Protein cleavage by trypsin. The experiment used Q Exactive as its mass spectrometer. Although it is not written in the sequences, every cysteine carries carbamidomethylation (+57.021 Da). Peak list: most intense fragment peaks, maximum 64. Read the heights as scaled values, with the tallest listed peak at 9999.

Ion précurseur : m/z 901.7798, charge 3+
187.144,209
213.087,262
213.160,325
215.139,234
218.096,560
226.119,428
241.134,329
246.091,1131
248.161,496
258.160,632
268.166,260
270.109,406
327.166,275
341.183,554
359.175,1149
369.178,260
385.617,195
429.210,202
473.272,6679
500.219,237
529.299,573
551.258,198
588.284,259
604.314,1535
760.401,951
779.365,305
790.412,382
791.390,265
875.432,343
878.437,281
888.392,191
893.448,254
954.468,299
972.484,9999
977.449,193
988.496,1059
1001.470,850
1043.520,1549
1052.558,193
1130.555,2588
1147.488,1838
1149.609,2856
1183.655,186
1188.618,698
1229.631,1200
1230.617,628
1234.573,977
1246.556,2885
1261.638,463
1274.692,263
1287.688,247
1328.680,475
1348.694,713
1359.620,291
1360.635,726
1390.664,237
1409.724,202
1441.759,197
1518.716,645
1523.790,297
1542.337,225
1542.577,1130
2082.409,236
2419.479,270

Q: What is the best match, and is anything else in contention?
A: NMITGAAQM[Oxidation]DGGVLVVSAPDGVMPQTK, 0.99

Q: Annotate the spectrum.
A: y2 (248.161), y4 (473.272), y5 (604.314), y7 (760.401), y8 (875.432), y9 (972.484), y10 (1043.520), y11 (1130.555), y12 (1229.631), y13 (1328.680), y14 (1441.759), b2 (246.091), b3 (359.175), b6 (588.284), y8-H2O++ (429.210), y9-H2O (954.468), b5-NH3 (500.219), a2 (218.096), IT-CO internal (187.144), PD internal (213.087), VL internal (213.160), IT internal (215.139), PQ internal (226.119), PDG internal (270.109), PQT internal (327.166), PDGV internal (369.178)

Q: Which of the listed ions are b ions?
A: b2, b3 and b6.

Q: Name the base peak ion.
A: Peak at m/z 972.484, assigned y9: the last 9 residues (PDGVMPQTK), charge 1+.